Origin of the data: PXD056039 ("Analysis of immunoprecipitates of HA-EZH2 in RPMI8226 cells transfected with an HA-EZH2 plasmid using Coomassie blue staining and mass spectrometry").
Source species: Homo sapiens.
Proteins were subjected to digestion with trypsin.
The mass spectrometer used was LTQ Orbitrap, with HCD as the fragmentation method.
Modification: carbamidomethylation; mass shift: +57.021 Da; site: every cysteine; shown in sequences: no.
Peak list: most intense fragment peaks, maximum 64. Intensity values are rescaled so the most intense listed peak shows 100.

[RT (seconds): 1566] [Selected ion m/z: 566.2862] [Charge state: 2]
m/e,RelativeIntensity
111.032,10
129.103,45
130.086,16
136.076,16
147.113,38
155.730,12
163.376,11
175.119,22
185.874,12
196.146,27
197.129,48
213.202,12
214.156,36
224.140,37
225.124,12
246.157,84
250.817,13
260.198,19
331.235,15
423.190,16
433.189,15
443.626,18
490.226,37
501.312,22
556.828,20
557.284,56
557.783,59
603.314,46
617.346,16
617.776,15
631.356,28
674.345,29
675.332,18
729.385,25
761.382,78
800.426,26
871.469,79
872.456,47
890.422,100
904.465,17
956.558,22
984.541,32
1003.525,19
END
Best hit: QLESAIEDAR, very strong
Modifications: none
Calculated mass: 1130.5568 Da
Precursor mass error: +1.0 ppm
Intensity explained: 45%
Backbone bonds with an ion: 7 of 9
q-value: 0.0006
Organism: Homo sapiens
Assignments: 175.119 y1, 246.157 y2, 490.226 y4, 603.314 y5, 674.345 y6, 761.382 y7, 890.422 y8, 224.140 b2-H2O, 225.124 b2-NH3, 214.156 a2, 557.284 prec-H2O++, 557.783 prec-H2O++ isotope